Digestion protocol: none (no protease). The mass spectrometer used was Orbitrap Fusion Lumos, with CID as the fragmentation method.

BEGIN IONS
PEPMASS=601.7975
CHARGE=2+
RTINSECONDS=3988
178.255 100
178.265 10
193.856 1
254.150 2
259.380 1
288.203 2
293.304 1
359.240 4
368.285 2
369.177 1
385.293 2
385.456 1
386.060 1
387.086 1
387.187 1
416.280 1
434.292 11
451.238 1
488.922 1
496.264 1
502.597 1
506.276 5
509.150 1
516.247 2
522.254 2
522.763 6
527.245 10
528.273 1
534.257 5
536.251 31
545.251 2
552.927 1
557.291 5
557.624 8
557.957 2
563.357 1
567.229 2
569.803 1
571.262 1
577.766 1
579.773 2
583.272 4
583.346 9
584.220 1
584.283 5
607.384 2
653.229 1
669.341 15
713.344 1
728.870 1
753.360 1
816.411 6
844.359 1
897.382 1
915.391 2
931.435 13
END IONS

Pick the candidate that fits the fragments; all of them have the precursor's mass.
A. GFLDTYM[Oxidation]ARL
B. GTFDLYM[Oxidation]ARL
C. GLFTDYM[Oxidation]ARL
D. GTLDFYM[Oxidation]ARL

Which one? D, GTLDFYM[Oxidation]ARL. b and y ion matches: 8 for A, 9 for B, 8 for C and 12 for D.

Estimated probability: 0.99
Fragment matches:
b3-H2O+ 254.15
y2+ 288.20
y3+ 359.24
b4-H2O+ 369.18
b4+ 387.19
y4+ 506.28
b5-H2O+ 516.25
y8++ 522.76
b9-H2O++ 527.25
b5+ 534.26
b9++ 536.25
precursor-CH4SO++ 569.80
y5+ 669.34
y6+ 816.41
b7+ 844.36
b8-H2O+ 897.38
b8+ 915.39
y7+ 931.44